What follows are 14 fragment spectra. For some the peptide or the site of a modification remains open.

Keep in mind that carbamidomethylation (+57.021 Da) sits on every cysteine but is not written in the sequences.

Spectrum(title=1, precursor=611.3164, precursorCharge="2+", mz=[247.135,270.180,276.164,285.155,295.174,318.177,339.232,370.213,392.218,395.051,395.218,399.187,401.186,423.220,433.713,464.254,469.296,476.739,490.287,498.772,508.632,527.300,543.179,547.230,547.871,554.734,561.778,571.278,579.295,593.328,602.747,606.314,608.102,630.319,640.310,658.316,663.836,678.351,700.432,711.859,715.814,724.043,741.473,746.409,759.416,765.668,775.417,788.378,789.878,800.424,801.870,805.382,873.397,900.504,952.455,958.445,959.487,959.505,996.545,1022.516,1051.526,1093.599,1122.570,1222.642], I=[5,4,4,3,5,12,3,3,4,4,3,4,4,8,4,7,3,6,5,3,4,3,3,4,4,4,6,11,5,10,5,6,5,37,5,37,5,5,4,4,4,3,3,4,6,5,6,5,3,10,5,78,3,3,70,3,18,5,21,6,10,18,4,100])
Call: VAVFFSN(-17.03)TPTR
How sure: 70%
Competing matches: none close
Assigned peaks:
| m/z | ion |
|---|---|
| 270.18 | b3+ |
| 276.16 | y2+ |
| 476.74 | y8++ |
| 561.78 | y10++ |
| 571.28 | y5+ |
| 640.31 | y6-H2O+ |
| 658.32 | y6+ |
| 805.38 | y7+ |
| 952.46 | y8+ |
| 1051.53 | y9+ |
| 1122.57 | y10+ |

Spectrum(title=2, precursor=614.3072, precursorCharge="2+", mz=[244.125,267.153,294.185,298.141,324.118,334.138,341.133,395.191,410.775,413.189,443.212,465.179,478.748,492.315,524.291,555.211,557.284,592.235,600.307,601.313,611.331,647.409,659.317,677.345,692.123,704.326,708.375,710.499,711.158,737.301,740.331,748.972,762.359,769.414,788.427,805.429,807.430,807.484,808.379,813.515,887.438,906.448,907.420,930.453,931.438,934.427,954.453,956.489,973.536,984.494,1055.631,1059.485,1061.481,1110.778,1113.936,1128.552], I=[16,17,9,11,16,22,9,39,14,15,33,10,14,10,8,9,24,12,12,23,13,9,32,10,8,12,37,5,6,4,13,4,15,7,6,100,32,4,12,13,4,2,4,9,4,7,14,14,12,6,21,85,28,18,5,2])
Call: VPEN(-17.03)PPSMVFK
How sure: 70%
Competing matches: none close
Assigned peaks:
| m/z | ion |
|---|---|
| 294.19 | y2+ |
| 324.12 | int. PEN(-17.03) |
| 413.19 | int. PPSM |
| 443.21 | y8-NH3++ |
| 524.29 | y4+ |
| 611.33 | y5+ |
| 704.33 | b7+ |
| 708.38 | y6+ |
| 805.43 | y7+ |
| 934.43 | b9+ |
| 1128.55 | y10+ |

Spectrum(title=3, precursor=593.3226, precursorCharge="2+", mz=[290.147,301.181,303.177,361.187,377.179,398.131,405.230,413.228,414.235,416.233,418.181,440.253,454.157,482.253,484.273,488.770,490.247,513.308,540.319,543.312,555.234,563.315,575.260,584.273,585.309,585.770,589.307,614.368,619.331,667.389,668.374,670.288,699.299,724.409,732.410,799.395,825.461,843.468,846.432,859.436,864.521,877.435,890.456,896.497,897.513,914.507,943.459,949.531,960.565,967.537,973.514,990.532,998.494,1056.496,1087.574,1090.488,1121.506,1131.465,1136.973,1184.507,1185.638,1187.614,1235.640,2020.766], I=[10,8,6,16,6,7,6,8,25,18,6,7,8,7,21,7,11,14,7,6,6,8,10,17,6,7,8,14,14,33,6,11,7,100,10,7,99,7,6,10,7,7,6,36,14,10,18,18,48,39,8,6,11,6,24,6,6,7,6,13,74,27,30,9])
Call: FAAATGAT(-18.01)PIAGR
How sure: 50%
Competing matches: none close
Assigned peaks:
| m/z | ion |
|---|---|
| 290.15 | b3+ |
| 303.18 | y3+ |
| 361.19 | b4+ |
| 413.23 | y9++ |
| 484.27 | y11++ |
| 513.31 | y5+ |
| 667.39 | y7+ |
| 724.41 | y8+ |
| 825.46 | y9+ |
| 896.50 | y10+ |
| 949.53 | y11-H2O+ |
| 967.54 | y11+ |
| 1185.64 | p+ |

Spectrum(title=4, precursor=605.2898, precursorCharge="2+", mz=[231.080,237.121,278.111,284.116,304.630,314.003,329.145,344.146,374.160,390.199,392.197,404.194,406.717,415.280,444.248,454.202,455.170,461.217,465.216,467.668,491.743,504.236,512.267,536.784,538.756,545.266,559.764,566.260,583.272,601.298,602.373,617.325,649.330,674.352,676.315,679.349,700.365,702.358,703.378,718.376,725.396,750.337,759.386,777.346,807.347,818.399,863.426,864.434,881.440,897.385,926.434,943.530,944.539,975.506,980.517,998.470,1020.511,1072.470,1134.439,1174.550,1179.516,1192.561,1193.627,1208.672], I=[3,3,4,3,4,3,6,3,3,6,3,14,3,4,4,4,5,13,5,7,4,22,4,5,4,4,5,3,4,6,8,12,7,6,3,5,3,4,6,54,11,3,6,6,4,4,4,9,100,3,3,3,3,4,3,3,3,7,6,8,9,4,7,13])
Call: GDGVYTLNNEK
How sure: 99%
Competing matches: none close
Molecular formula: C51H80N14O20 | Theoretical neutral mass: 1208.5673 Da | Protein's organism: Homo sapiens | Order taken from the database: G1-G3, N9-K11
Assigned peaks:
| m/z | ion |
|---|---|
| 329.15 | b4+ |
| 390.20 | y3+ |
| 504.24 | y4+ |
| 617.33 | y5+ |
| 700.37 | y6-H2O+ |
| 718.38 | y6+ |
| 863.43 | y7-H2O+ |
| 881.44 | y7+ |
| 980.52 | y8+ |
| 1020.51 | y9-NH3+ |

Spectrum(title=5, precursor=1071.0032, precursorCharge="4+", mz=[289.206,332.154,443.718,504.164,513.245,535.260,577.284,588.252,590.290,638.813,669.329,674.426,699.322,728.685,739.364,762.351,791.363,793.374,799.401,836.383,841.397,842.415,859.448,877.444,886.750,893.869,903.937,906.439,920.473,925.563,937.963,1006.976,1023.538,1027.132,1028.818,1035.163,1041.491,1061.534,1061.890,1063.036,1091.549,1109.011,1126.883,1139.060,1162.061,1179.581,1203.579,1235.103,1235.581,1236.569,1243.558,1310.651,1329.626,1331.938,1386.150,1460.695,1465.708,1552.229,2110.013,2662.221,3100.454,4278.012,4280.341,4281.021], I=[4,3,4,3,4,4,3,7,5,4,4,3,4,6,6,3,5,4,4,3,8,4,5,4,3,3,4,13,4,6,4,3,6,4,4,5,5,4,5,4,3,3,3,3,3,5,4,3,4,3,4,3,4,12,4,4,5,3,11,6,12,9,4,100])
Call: not identified

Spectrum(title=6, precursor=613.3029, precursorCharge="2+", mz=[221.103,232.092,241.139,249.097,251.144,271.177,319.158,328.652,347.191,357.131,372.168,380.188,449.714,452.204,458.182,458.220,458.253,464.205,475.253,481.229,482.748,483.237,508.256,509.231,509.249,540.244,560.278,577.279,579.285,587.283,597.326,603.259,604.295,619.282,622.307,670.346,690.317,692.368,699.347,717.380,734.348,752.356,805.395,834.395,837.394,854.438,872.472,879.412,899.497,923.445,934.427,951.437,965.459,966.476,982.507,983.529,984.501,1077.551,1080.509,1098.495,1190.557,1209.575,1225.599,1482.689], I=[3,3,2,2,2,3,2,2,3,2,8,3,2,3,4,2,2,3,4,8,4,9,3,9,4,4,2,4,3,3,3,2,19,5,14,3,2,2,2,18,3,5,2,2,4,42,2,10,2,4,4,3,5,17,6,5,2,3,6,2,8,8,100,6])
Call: GWQHLEQAEK
How sure: 99%
Competing matches: none close
Molecular formula: C54H80N16O17 | Theoretical neutral mass: 1224.5887 Da | Protein's organism: Homo sapiens | Order taken from the database: G1-W2, A8-E9
Assigned peaks:
| m/z | ion |
|---|---|
| 347.19 | y3+ |
| 372.17 | b3+ |
| 452.20 | int. WQH |
| 458.22 | y4-NH3+ |
| 475.25 | y4+ |
| 481.23 | a4+ |
| 482.75 | y8-H2O++ |
| 483.24 | y8-NH3++ |
| 508.26 | int. QHLE |
| 509.23 | b4+ |
| 540.24 | b9++ |
| 604.30 | y5+ |
| 622.31 | b5+ |
| 717.38 | y6+ |
| 854.44 | y7+ |
| 879.41 | b7+ |
| 965.46 | y8-NH3+ |
| 982.51 | y8+ |
| 1225.60 | p+ |

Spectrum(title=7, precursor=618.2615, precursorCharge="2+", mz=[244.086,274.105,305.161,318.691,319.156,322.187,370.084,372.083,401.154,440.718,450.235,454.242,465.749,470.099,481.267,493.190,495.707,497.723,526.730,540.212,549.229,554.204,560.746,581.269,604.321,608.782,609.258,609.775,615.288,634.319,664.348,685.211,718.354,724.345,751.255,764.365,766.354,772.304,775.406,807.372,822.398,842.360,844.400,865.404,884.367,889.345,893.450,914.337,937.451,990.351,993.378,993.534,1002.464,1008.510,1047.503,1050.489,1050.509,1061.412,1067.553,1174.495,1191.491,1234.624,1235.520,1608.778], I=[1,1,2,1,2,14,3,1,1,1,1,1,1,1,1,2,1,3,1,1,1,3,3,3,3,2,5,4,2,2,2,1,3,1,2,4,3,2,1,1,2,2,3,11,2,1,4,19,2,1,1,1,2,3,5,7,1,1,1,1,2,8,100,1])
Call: DITSDTSGDFR, carrying a sodium ion in place of a proton (+21.982 Da) at an undetermined site
How sure: 90%
Competing matches: none close
Protein's organism: Homo sapiens
Assigned peaks:
| m/z | ion |
|---|---|
| 305.16 | y2-NH3+ |
| 322.19 | y2+ |
| 554.20 | b5+ |
| 581.27 | y5+ |
| 609.26 | p-H2O++ |
| 884.37 | y8+ |
| 914.34 | b9+ |
| 1061.41 | b10+ |
| 1235.52 | p+ |

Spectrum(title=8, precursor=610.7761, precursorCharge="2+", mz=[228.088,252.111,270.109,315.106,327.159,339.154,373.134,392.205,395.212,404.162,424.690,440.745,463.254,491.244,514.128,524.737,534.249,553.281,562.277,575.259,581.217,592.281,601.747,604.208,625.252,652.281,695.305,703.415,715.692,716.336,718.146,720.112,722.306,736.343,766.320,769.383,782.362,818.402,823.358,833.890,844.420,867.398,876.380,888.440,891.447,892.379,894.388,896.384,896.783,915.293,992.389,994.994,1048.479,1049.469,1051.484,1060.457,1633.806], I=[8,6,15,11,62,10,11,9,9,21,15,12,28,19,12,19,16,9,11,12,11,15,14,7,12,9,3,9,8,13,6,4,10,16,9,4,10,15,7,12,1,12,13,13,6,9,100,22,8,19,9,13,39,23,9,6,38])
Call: ATCAPQHGAPGPG
How sure: 99%
Competing matches: none close
Molecular formula: C50H77N17O17S | Theoretical neutral mass: 1219.5404 Da | Protein's organism: Homo sapiens | Order taken from the database: T2-C3, P5-Q6, P10-G11, P12-G13
Assigned peaks:
| m/z | ion |
|---|---|
| 315.11 | b3-H2O+ |
| 404.16 | b4+ |
| 524.74 | b11++ |
| 575.26 | y12++ |
| 592.28 | y7+ |
| 766.32 | b7+ |
| 823.36 | b8+ |
| 876.38 | b9-H2O+ |
| 888.44 | y10+ |
| 894.39 | b9+ |
| 1048.48 | b11+ |

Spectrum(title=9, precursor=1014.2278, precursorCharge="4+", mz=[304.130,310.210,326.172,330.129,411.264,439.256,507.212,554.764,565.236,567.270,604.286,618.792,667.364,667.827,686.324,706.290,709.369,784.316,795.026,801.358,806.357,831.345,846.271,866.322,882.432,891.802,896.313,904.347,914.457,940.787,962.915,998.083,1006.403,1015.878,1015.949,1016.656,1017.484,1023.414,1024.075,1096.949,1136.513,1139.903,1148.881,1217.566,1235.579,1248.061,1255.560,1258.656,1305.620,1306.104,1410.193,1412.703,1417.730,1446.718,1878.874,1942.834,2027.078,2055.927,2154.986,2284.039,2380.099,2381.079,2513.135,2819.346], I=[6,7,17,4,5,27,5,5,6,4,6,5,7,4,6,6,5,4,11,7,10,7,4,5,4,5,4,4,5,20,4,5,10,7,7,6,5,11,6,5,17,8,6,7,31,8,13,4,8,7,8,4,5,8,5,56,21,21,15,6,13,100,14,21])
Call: YASICQQN(+0.98)GLVPIVEPEVIPDGDHDLEHCQYVTEK
How sure: 65%
Competing matches: YASICQ(+0.98)QNGLVPIVEPEVIPDGDHDLEHCQYVTEK (15%); YASICQQ(+0.98)NGLVPIVEPEVIPDGDHDLEHCQYVTEK (10%)
Too few site-determining ions to place the modification firmly.
Protein's organism: Homo sapiens
Assigned peaks, taking the likeliest candidate:
| m/z | ion |
|---|---|
| 304.13 | b3-H2O+ |
| 326.17 | int. VEP |
| 439.26 | int. PIVE |
| 706.29 | b6-NH3+ |
| 962.92 | y16-H2O++ |
| 1006.40 | b9-NH3+ |
| 1023.41 | b9+ |
| 1136.51 | b10+ |
| 1217.57 | b11-H2O+ |
| 1235.58 | b11+ |
| 1255.56 | y21++ |
| 1410.19 | y24++ |
| 1942.83 | y16+ |
| 2055.93 | y17+ |
| 2154.99 | y18+ |
| 2284.04 | y19+ |
| 2381.08 | y20+ |
| 2819.35 | y24+ |

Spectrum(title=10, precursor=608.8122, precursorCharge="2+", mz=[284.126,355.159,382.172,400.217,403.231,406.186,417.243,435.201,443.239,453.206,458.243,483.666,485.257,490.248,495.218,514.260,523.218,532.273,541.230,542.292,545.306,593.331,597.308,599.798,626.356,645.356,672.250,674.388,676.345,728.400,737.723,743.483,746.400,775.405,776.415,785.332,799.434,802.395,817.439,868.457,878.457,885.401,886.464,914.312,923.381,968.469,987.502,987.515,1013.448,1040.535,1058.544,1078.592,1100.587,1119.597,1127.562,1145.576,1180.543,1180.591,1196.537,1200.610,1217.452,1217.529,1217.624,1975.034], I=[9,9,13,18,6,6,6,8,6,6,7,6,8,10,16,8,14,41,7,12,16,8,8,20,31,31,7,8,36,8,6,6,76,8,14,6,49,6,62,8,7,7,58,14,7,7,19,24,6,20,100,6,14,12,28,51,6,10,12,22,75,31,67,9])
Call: ASATS(-18.01)ATLELDR
How sure: 90%
Competing matches: none close
Molecular formula: C50H85N15O20 | Theoretical neutral mass: 1215.6095 Da | Protein's organism: Homo sapiens | Order taken from the database: L10-R12
Assigned peaks:
| m/z | ion |
|---|---|
| 382.17 | b5-H2O+ |
| 400.22 | y7-H2O++ |
| 403.23 | y3+ |
| 453.21 | b6-H2O+ |
| 485.26 | y9-H2O++ |
| 514.26 | y4-H2O+ |
| 532.27 | y4+ |
| 599.80 | p-H2O++ |
| 645.36 | y5+ |
| 728.40 | y6-H2O+ |
| 746.40 | y6+ |
| 799.43 | y7-H2O+ |
| 817.44 | y7+ |
| 868.46 | y8-H2O+ |
| 886.46 | y8+ |
| 987.52 | y9+ |
| 1040.54 | y10-H2O+ |
| 1058.54 | y10+ |
| 1127.56 | y11-H2O+ |
| 1145.58 | y11+ |

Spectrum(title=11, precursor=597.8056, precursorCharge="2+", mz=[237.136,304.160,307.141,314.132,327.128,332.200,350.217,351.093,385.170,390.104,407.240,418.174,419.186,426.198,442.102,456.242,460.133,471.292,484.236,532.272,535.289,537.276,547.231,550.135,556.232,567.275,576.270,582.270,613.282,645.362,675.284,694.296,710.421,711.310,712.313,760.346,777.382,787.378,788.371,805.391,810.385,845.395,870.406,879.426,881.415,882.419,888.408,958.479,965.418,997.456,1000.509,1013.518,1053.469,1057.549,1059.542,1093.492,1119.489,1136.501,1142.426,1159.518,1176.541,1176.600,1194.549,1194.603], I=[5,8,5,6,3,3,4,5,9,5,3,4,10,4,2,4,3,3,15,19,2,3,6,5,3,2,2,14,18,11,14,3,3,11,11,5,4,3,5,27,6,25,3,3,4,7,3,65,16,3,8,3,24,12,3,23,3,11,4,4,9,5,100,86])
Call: HVIGLQMGSN(-17.03)R
How sure: 60%
Competing matches: none close
Assigned peaks:
| m/z | ion |
|---|---|
| 237.14 | b2+ |
| 350.22 | b3+ |
| 407.24 | b4+ |
| 547.23 | y5+ |
| 675.28 | y6+ |
| 788.37 | y7+ |
| 845.40 | y8+ |
| 958.48 | y9+ |
| 1057.55 | y10+ |
| 1194.60 | p+ |

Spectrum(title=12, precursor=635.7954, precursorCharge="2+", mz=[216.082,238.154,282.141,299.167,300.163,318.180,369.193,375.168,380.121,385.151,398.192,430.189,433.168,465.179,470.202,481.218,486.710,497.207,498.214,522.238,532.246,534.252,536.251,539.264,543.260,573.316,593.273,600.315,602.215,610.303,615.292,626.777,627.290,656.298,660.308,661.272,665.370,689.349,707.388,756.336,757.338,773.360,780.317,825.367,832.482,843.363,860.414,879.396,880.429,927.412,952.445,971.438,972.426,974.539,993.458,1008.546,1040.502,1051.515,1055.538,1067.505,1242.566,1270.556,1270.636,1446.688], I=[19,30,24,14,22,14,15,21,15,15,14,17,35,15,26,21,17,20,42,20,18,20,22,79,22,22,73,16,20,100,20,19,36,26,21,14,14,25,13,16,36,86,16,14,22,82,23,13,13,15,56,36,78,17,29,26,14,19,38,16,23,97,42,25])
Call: no peptide assigned

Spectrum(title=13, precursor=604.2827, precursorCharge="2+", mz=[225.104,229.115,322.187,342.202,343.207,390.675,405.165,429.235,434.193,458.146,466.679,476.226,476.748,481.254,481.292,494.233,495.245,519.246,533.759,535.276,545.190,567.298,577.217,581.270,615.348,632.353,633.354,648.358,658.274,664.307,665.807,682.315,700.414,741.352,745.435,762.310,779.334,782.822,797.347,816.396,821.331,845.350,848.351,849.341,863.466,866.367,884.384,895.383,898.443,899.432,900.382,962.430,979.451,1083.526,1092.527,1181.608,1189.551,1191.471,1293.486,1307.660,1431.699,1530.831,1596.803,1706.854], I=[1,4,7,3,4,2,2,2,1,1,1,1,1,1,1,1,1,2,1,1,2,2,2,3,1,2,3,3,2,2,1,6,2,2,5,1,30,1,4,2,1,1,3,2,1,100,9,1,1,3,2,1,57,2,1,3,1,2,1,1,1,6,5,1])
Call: DIISD(-18.01)TSGDFR
How sure: 90%
Competing matches: none close
Molecular formula: C51H78N14O20 | Theoretical neutral mass: 1206.5517 Da | Order taken from the database: G8-D9, F10-R11
Assigned peaks:
| m/z | ion |
|---|---|
| 229.12 | b2+ |
| 322.19 | y2+ |
| 342.20 | b3+ |
| 429.24 | b4+ |
| 476.23 | y4-H2O+ |
| 494.23 | y4+ |
| 581.27 | y5+ |
| 664.31 | y6-H2O+ |
| 682.32 | y6+ |
| 762.31 | y7-NH3+ |
| 779.33 | y7+ |
| 848.35 | y8-H2O+ |
| 849.34 | y8-NH3+ |
| 866.37 | y8+ |
| 962.43 | y9-NH3+ |
| 979.45 | y9+ |
| 1092.53 | y10+ |

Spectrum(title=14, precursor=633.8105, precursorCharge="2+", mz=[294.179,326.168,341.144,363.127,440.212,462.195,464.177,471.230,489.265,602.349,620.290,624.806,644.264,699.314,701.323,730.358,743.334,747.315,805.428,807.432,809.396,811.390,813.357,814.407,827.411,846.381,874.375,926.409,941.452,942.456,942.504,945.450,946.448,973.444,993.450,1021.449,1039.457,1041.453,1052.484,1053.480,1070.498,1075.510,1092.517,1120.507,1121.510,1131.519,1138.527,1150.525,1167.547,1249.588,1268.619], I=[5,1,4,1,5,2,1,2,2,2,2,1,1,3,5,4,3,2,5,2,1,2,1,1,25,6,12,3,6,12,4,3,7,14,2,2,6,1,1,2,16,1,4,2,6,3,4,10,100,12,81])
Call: unknown

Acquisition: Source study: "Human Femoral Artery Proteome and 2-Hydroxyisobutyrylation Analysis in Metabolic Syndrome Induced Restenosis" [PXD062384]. Biological source: Homo sapiens. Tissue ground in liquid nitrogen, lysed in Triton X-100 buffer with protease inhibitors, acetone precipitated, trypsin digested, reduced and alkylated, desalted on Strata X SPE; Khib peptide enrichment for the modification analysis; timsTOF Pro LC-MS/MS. Digest: trypsin. Recorded on timsTOF Pro. Peaks come from MaxQuant's processed lists, in which most multiply charged fragments are given as 1+.